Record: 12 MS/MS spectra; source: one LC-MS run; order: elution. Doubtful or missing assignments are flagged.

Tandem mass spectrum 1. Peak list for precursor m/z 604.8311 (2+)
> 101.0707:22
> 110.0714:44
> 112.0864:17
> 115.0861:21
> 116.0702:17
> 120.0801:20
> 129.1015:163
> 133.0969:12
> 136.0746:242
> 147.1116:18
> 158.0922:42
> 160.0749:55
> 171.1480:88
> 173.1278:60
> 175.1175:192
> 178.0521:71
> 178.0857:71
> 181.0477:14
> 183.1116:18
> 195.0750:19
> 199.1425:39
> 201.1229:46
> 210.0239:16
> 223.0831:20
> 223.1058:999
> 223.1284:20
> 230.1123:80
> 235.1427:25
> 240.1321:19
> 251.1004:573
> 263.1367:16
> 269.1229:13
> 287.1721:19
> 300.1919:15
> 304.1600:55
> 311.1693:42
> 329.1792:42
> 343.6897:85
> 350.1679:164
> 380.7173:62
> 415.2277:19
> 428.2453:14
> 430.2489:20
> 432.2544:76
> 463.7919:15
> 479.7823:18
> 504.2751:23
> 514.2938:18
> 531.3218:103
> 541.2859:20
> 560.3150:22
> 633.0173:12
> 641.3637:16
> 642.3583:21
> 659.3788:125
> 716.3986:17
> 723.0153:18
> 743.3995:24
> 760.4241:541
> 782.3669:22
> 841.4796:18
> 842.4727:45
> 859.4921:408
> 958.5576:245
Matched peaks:
mz,ion
175.12,y1
304.16,y2
432.25,y3
531.32,y4
659.38,y5
760.42,y6
380.72,y6^2
859.49,y7
430.25,y7^2
958.56,y8
479.78,y8^2
251.10,b2
350.17,b3
158.09,y1-NH3
415.23,y3-NH3
514.29,y4-NH3
641.36,y5-H2O
642.36,y5-NH3
743.40,y6-NH3
841.48,y7-H2O
842.47,y7-NH3
223.11,a2
171.15,internal-VV-CO
173.13,internal-VT-CO
183.11,internal-VT-H2O
199.14,internal-VV
201.12,internal-VT
230.11,internal-TQ
235.14,internal-YV-CO
263.14,internal-YV
300.19,internal-VVT
311.17,internal-VTQ-H2O
329.18,internal-VTQ
428.25,internal-VVTQ
101.07,Imm-Q
112.09,Imm-R-NH3
136.07,Imm-Y
Candidates, best first:
1) SYVVTQVKER (confidence 99%)
Modified residues: none | Cleavages seen: 8 of 9 | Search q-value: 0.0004 | Measured neutral mass: 1207.648 Da

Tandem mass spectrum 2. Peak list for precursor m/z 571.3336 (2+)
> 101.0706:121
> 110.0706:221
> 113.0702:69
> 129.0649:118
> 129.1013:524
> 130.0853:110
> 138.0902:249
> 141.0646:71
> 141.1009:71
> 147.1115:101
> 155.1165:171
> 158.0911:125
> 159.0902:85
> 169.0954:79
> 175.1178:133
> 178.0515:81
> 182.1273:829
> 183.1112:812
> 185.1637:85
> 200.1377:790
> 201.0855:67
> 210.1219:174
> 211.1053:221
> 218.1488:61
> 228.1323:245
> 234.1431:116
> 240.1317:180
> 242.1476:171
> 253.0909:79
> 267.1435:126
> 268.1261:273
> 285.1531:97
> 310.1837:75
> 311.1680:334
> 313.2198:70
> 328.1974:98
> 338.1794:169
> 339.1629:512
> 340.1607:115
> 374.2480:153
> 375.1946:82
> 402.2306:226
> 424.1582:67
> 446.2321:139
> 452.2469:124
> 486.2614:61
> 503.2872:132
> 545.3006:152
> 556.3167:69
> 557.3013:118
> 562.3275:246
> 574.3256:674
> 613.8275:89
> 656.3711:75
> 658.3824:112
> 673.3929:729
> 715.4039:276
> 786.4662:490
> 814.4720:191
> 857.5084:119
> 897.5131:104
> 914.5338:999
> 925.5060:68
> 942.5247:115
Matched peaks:
mz,ion
147.11,y1
218.15,y2
374.25,y3
503.29,y4
574.33,y5
673.39,y6
857.51,y8
914.53,y9
228.13,b2
285.15,b3
129.10,y1-H2O
130.09,y1-NH3
486.26,y4-NH3
556.32,y5-H2O
557.30,y5-NH3
656.37,y6-NH3
328.20,y6-H2O^2
897.51,y9-NH3
210.12,b2-H2O
211.11,b2-NH3
267.14,b3-H2O
268.13,b3-NH3
338.18,b4-H2O
339.16,b4-NH3
452.25,b5-NH3
101.07,a1
200.14,a2
562.33,parent-H2O^2
129.06,internal-GA
201.09,internal-AE
242.15,internal-GAL
Candidates, best first:
1) QVGALVAERAK (confidence 99%)
Modified residues: none | Cleavages seen: 8 of 10 | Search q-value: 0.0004 | Measured neutral mass: 1140.653 Da

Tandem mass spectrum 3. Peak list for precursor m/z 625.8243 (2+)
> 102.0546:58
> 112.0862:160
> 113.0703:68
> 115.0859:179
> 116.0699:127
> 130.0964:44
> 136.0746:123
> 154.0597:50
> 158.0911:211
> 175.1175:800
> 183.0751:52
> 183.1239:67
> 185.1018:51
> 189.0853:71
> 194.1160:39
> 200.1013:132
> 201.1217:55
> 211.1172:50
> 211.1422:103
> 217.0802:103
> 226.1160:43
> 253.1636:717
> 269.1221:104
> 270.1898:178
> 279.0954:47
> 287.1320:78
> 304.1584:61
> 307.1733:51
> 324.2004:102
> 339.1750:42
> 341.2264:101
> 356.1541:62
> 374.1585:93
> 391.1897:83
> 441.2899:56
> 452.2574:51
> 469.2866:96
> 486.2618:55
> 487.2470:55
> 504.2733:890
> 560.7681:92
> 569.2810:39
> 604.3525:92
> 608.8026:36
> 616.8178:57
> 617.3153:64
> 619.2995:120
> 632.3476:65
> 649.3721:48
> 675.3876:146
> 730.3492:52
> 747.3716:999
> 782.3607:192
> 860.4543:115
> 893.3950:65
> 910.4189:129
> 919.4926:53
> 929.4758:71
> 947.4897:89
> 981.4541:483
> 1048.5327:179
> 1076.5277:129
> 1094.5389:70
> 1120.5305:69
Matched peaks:
mz,ion
175.12,y1
304.16,y2
391.19,y3
504.27,y4
619.30,y5
782.36,y6
910.42,y7
981.45,y8
569.28,y9^2
270.19,b2
341.23,b3
469.29,b4
632.35,b5
747.37,b6
860.45,b7
947.49,b8
1076.53,b9
158.09,y1-NH3
287.13,y2-NH3
486.26,y4-H2O
487.25,y4-NH3
893.40,y7-NH3
1120.53,y9-NH3
560.77,y9-NH3^2
253.16,b2-NH3
324.20,b3-NH3
452.26,b4-NH3
730.35,b6-NH3
929.48,b8-H2O
441.29,a4
604.35,a5
919.49,a8
1048.53,a9
616.82,parent-H2O^2
617.32,parent-NH3^2
189.09,internal-SE-CO
200.10,internal-AQ
201.12,internal-LS
217.08,internal-SE
279.10,internal-YD
102.05,Imm-E
112.09,Imm-R-NH3
136.07,Imm-Y
Candidates, best first:
1) LRAQYDLSER (confidence 99%)
Modified residues: none | Cleavages seen: 9 of 9 | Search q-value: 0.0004 | Measured neutral mass: 1249.634 Da

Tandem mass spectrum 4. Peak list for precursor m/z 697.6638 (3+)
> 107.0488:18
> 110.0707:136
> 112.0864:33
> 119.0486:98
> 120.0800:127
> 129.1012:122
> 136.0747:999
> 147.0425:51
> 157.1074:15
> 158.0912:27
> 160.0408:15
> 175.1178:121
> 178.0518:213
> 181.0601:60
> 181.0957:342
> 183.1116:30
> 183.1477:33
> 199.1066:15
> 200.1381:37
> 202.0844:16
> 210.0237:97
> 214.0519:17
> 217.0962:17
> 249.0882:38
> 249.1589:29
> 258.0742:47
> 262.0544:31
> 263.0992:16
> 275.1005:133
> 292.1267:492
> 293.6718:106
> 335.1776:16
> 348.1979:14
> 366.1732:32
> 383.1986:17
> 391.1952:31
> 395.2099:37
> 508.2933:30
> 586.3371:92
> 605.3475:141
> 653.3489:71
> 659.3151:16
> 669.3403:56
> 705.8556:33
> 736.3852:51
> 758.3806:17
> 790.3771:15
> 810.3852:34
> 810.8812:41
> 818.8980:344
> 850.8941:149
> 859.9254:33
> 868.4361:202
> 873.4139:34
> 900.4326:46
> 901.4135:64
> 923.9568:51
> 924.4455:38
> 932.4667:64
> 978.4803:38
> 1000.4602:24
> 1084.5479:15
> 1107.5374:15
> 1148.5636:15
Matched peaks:
mz,ion
175.12,y1
669.34,y5
335.18,y5^2
850.89,y14^2
900.43,y15^2
292.13,b2
391.20,b3
157.11,y1-H2O
158.09,y1-NH3
395.21,y3-CH4SO
508.29,y4-CH4SO
605.35,y5-CH4SO
736.39,y6-CH4SO
978.48,y9-CH4SO
818.90,y14-CH4SO^2
868.44,y15-CH4SO^2
275.10,b2-NH3
348.20,internal-PLH
383.20,internal-PER
659.32,internal-PERFE
110.07,Imm-H
112.09,Imm-R-NH3
120.08,Imm-F
136.07,Imm-Y
Candidates, best first:
1) YQVPERFEGGQMPLHM[+15.9949]R (confidence 50%)
2) YQVPERFEGGQM[+15.9949]PLHMR (confidence 40%)
Measured neutral mass: 2089.970 Da

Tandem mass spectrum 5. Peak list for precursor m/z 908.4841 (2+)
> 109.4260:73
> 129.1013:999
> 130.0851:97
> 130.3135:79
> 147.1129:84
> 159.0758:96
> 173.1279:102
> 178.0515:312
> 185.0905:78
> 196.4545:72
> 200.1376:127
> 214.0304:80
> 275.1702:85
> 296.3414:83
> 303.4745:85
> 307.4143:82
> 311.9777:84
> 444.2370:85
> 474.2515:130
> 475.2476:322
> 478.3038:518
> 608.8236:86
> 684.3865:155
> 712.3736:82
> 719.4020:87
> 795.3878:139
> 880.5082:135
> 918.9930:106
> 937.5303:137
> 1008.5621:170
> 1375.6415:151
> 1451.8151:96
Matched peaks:
mz,ion
147.11,y1
275.17,y3
475.25,y5
1375.64,y13
200.14,b2
129.10,y1-H2O
130.09,y1-NH3
Candidates, best first:
1) AKKLETDLAELEAEGAK (confidence 90%)
Modified residues: none | Cleavages seen: 5 of 16 | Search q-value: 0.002 | Measured neutral mass: 1814.954 Da

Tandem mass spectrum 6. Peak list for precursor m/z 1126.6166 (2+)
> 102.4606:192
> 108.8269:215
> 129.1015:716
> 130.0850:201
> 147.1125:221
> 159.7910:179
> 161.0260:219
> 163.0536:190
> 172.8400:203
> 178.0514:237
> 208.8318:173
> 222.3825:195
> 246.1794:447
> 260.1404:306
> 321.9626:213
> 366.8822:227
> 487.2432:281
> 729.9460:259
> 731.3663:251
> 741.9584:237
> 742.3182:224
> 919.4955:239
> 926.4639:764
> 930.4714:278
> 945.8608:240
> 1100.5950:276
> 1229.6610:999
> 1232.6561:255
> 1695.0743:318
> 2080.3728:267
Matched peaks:
mz,ion
147.11,y1
246.18,y2
930.47,y10
1100.60,y12
260.14,b2
129.10,y1-H2O
130.09,y1-NH3
Candidates, best first:
1) MKIILTHEVSGLGAAGDVVDVK (confidence 60%)
2) other (confidence 40%)
Measured neutral mass: 2251.219 Da

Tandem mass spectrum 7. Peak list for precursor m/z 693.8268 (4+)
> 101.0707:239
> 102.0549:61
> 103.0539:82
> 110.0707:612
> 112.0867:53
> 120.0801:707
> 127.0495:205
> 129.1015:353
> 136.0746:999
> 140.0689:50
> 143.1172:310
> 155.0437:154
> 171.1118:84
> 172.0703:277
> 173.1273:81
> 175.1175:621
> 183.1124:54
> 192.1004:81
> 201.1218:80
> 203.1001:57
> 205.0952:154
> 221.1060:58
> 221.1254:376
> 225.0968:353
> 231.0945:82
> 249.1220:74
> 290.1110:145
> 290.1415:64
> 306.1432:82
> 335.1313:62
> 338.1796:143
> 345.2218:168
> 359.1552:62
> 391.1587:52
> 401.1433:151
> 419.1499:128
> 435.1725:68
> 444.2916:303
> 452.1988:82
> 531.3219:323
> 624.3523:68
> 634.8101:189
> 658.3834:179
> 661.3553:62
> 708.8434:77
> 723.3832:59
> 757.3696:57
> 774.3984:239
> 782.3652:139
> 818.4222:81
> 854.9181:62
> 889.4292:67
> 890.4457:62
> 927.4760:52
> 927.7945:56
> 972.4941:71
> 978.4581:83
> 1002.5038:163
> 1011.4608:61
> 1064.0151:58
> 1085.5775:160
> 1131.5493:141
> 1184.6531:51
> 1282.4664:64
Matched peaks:
mz,ion
175.12,y1
290.14,y2
531.32,y4
774.40,y6
889.43,y7
1002.50,y8
1131.55,y9
634.81,y10^2
172.07,b2
335.13,b3
757.37,y6-NH3
155.04,b2-NH3
419.15,b4-NH3
143.12,internal-GL-CO
171.11,internal-GL
203.10,internal-TE-CO
205.10,internal-FG
221.13,internal-TF-CO
231.09,internal-TE
249.12,internal-TF
306.14,internal-TFG
359.16,internal-TEQ
101.07,Imm-Q
102.05,Imm-E
110.07,Imm-H
112.09,Imm-R-NH3
120.08,Imm-F
136.07,Imm-Y
Candidates, best first:
1) GNYTFGLTEQVM[+15.9949]FHEIDQDKIDR (confidence 90%)
Modified residues: oxidation on M12 | Cleavages seen: 10 of 22 | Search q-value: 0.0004 | Measured neutral mass: 2771.278 Da

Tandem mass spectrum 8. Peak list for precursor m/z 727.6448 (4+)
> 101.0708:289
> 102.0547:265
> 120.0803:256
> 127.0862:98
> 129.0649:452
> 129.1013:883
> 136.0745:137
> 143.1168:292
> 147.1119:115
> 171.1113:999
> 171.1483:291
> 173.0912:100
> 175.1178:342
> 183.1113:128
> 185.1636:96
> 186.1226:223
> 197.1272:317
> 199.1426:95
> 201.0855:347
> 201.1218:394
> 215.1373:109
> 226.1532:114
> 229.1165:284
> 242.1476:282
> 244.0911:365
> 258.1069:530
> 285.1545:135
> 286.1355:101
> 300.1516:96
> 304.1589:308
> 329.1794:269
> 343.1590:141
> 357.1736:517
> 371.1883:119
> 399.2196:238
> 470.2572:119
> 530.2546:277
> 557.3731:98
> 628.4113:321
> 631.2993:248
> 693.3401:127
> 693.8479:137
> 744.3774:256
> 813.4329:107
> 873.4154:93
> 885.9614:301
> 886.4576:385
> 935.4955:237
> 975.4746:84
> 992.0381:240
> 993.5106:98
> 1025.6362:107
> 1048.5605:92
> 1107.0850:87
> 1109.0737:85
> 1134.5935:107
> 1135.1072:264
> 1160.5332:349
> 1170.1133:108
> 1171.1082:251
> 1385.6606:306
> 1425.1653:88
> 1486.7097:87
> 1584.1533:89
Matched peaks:
mz,ion
175.12,y1
304.16,y2
530.25,y4
631.30,y5
744.38,y6
873.42,y7
1160.53,y10
1385.66,y12
693.34,y12^2
1486.71,y13
885.96,y16^2
935.50,y17^2
992.04,y18^2
1048.56,y19^2
1134.59,y21^2
1170.11,y22^2
813.43,y23^3
171.11,b2
242.15,b3
371.19,b4
470.26,b5
143.12,a2
244.09,internal-AGD
258.11,internal-GAE
286.14,internal-GDI
300.15,internal-AEV
343.16,internal-VAGD
357.17,internal-GAEV
399.22,internal-AEVV
102.05,Imm-E
693.85,y12^2 13C
886.46,y16^2 13C
Candidates, best first:
1) IGAEVVAGDILVGKVTPKGETELTPEER (confidence 99%)
Modified residues: none | Cleavages seen: 19 of 27 | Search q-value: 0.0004 | Measured neutral mass: 2906.550 Da

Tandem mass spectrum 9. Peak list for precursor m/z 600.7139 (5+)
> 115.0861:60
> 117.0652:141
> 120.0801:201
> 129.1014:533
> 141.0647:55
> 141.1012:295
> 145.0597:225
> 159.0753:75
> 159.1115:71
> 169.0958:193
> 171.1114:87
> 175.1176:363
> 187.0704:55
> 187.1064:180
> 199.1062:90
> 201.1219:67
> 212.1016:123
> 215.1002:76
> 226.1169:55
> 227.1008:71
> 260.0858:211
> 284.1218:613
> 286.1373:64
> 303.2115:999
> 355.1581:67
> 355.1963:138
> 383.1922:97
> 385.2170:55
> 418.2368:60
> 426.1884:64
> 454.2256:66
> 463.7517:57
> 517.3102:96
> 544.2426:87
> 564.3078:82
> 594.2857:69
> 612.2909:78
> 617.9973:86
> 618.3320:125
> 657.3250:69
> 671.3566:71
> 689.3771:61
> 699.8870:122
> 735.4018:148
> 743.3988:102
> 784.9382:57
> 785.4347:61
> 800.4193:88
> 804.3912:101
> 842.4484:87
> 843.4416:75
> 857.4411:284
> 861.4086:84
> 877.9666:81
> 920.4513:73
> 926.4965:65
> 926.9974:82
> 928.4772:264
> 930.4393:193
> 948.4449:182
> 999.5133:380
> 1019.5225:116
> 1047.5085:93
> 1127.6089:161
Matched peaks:
mz,ion
175.12,y1
303.21,y2
418.24,y3
517.31,y4
743.40,y6
800.42,y7
857.44,y8
928.48,y9
999.51,y10
1127.61,y11
564.31,y11^2
699.89,y14^2
735.40,y15^2
784.94,y16^2
842.45,y17^2
877.97,y18^2
926.50,y19^2
618.00,y19^3
145.06,b2
260.09,b3
544.24,b6
657.33,b7
804.39,b8
861.41,b9
948.44,b10
1047.51,b11
930.44,b10-H2O
117.07,a2
920.45,a10
1019.52,a11
141.06,internal-AS-H2O
141.10,internal-PA-CO
159.08,internal-AS
159.11,internal-SV-CO
169.10,internal-PA
171.11,internal-VA
187.07,internal-DA
187.11,internal-SV
199.11,internal-TP
201.12,internal-VT
212.10,internal-GGP
215.10,internal-DV
227.10,internal-PE
284.12,internal-PAD
286.14,internal-ADV
383.19,internal-PADV
454.23,internal-PADVA
120.08,Imm-F
618.33,y19^3 13C
785.43,y16^2 13C
927.00,y19^2 13C
Candidates, best first:
1) SGDAGRLFGSVTPADVASAIKAAGGPEVDKR (confidence 99%)
Modified residues: none | Cleavages seen: 24 of 30 | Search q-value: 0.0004 | Measured neutral mass: 2998.533 Da

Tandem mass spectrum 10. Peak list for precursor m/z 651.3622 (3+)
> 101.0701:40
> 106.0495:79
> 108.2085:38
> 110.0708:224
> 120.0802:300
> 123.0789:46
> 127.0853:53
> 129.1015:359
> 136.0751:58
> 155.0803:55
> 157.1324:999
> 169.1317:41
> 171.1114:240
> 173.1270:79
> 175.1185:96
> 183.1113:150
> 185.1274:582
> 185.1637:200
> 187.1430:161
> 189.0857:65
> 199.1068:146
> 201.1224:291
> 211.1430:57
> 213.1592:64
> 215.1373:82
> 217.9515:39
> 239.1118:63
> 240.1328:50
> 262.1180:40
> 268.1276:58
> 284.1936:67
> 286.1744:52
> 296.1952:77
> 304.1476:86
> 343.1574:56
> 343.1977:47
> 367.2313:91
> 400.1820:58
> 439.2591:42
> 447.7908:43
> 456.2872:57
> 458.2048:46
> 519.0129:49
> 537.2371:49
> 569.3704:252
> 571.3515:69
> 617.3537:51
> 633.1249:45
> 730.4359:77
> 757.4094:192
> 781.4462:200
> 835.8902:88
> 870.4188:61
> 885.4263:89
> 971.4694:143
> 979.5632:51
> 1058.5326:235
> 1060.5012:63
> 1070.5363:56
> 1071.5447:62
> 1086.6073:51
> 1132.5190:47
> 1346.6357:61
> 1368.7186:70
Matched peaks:
mz,ion
175.12,y1
456.29,y4
569.37,y5
781.45,y7
571.35,b5
286.17,b5^2
757.41,b7
1058.53,b10
439.26,y4-NH3
Candidates, best first:
1) RTLSLADVSDIPDLPLAR (confidence 90%)
Modified residues: none | Cleavages seen: 7 of 17 | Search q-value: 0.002 | Measured neutral mass: 1951.065 Da

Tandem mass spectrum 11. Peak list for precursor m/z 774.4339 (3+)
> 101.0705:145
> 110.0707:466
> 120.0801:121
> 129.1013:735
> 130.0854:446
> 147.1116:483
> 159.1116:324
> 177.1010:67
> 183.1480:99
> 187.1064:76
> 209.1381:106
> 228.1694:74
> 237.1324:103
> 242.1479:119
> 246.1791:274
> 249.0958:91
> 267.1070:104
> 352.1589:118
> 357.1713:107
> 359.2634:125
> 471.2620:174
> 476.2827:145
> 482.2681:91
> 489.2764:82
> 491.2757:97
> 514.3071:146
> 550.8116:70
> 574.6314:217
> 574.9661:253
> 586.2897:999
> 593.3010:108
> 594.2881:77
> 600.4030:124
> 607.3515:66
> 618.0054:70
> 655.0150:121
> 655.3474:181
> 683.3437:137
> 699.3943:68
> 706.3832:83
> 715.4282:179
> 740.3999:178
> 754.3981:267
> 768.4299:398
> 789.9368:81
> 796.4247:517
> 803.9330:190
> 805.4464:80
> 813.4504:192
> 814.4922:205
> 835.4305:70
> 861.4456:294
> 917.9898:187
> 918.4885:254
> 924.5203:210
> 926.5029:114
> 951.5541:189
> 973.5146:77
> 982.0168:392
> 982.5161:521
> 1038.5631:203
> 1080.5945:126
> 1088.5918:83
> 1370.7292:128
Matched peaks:
mz,ion
147.11,y1
246.18,y2
359.26,y3
600.40,y5
715.43,y6
814.49,y7
951.55,y8
476.28,y8^2
1080.59,y9
699.39,y12^2
187.11,b2
471.26,b4
586.29,b5
683.34,b6
796.42,b7
924.52,b8
491.28,b9^2
1370.73,b12
754.40,b13^2
803.93,b14^2
861.45,b15^2
917.99,b16^2
982.02,b17^2
1038.56,b18^2
129.10,y1-H2O
130.09,y1-NH3
228.17,y2-H2O
482.27,b9-H2O^2
159.11,a2
655.35,a6
768.43,parent-H2O^3
209.14,internal-HV-CO
237.13,internal-HV
242.15,internal-LQ
249.10,internal-EH-H2O
267.11,internal-EH
352.16,internal-HVD
357.17,internal-DLQ
101.07,Imm-Q
110.07,Imm-H
120.08,Imm-F
918.49,b16^2 13C
982.52,b17^2 13C
Candidates, best first:
1) SVQRDPIKGFLEHVDLQLVK (confidence 99%)
Modified residues: none | Cleavages seen: 16 of 19 | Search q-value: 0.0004 | Measured neutral mass: 2320.280 Da

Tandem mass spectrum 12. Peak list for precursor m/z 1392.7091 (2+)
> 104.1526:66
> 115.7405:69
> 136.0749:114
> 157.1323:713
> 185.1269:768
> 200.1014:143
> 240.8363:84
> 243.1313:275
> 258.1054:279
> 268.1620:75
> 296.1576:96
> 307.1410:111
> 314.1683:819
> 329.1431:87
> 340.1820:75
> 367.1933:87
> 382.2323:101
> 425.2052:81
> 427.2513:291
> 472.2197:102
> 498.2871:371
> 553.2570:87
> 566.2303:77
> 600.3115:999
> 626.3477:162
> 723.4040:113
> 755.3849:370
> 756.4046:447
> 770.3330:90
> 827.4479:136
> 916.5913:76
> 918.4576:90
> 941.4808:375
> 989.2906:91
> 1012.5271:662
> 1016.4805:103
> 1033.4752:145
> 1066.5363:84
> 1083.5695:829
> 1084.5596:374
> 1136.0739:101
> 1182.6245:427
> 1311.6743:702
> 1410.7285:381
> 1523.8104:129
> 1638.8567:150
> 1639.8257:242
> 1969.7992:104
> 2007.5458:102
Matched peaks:
mz,ion
307.14,y2
600.31,y5
756.40,y6
827.45,y7
941.48,y8
1012.53,y9
1083.57,y10
1182.62,y11
1311.67,y12
1410.73,y13
1523.81,y14
1638.86,y15
185.13,b2
314.17,b3
427.25,b4
498.29,b5
626.35,b6
755.38,b7
918.46,b8
1033.48,b9
1066.54,y10-NH3
296.16,b3-H2O
157.13,a2
200.10,internal-AQ
243.13,internal-LE
258.11,internal-QE
329.14,internal-AQE
136.07,Imm-Y
Candidates, best first:
1) ALELAQEYDLDLVEVAANARPPVC[+57.0215]K (confidence 99%)
Modified residues: carbamidomethylation on C24 | Cleavages seen: 20 of 24 | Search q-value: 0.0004 | Measured neutral mass: 2783.404 Da

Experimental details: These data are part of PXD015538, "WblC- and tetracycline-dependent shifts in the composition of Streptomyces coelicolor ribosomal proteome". This sample is of Streptomyces coelicolor A3(2) origin. Conditions of this sample: strain: A3(2); material: 70S ribosome fraction; genotype: wblC deletion mutant; treatment: tetracycline; dose: 0.25 µg/ml; time: 2 h. enzyme=trypsin. Measured on Q Exactive (HCD).